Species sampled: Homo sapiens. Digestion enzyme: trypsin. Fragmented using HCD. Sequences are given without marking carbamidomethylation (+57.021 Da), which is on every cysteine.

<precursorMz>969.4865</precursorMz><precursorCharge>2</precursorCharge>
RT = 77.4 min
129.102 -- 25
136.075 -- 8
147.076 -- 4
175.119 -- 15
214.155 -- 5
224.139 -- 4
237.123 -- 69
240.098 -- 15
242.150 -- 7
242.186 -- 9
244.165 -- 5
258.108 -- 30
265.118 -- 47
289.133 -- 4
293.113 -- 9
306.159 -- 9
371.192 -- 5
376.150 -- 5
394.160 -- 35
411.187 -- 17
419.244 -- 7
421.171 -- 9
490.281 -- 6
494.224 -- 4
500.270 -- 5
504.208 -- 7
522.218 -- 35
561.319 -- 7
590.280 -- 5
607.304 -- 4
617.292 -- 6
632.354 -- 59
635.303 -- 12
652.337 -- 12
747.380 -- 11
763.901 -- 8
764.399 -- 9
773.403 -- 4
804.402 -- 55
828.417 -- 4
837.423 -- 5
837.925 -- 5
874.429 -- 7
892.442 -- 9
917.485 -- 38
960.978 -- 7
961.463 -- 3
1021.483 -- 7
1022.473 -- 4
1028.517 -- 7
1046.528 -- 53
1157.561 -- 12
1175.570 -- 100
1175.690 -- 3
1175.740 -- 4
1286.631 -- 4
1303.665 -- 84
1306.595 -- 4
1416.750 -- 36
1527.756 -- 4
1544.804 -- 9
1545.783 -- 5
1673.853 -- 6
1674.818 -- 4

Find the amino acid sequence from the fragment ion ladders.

Taking the precursor at m/z 969.4865 with its charge of 2+, we get a neutral mass of 1936.958 Da.

Take water plus a proton (19.018) as the start and read the y series from the C-terminus:
y1 175.119: +156.101 = R
y2 306.159: +131.040 = M
y3 419.244: +113.085 = L/I
y4 490.281: +71.037 = A
y5 561.319: +71.038 = A
y6 632.354: +71.035 = A
y7 747.380: +115.026 = D
y8 804.402: +57.022 = G
y9 917.485: +113.083 = L/I
y10 1046.528: +129.043 = E
y11 1175.570: +129.042 = E
y12 1303.665: +128.095 = K
y13 1416.750: +113.085 = L/I
y14 1544.804: +128.054 = Q
y15 1673.853: +129.049 = E
Remainder from the last y ion to MH+: 264.11 = a gap (could be T + Y, in either order)

For the b series, read from the N-terminus and start from a proton (1.007):
b2 265.118: +264.111 = a gap (could be T + Y, in either order)
b3 394.160: +129.042 = E
b4 522.218: +128.058 = Q
b5 635.303: +113.085 = L/I
b7 892.442: +257.139 = a gap (could be E + K, or R + T, in either order)
b8 1021.483: +129.041 = E

Result: <gap 264.111>EQLKEELGDAAALMR, incomplete where a mass is shown. Read L as L or I.

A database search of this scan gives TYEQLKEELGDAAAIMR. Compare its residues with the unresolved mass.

264.111 = TY (calculated 264.111)
Total: 1936.956 Da calculated, 1936.958 Da from the precursor.

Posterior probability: 99%
Peak annotations: Imm-Y = 136.08, y1 = 175.12, int QL-CO = 214.16, a2 = 237.12, int EQ-H2O = 240.10, int QL = 242.15, int LK = 242.19, int EQ = 258.11, b2 = 265.12, y2-NH3 = 289.13, int YE = 293.11, y2 = 306.16, int EQL = 371.19, b3-H2O = 376.15, b3 = 394.16, y3 = 419.24, int YEQ = 421.17, y4 = 490.28, a4 = 494.22, int LKEE = 500.27, b4-H2O = 504.21, b4 = 522.22, y5 = 561.32, a5 = 607.30, b5-H2O = 617.29, y6 = 632.35, b5 = 635.30, y12++ = 652.34, y7 = 747.38, y14-H2O++ = 763.90, y14-NH3++ = 764.40, y8 = 804.40, y15-H2O++ = 828.42, y15++ = 837.42, y15++ isotope = 837.93, b7-H2O = 874.43, b7 = 892.44, y9 = 917.49, parent-NH3++ = 960.98, b8 = 1021.48, y10-H2O = 1028.52, y10 = 1046.53, y11-H2O = 1157.56, y11 = 1175.57, y12-NH3 = 1286.63, y12 = 1303.67, y13 = 1416.75, y14 = 1544.80, y15 = 1673.85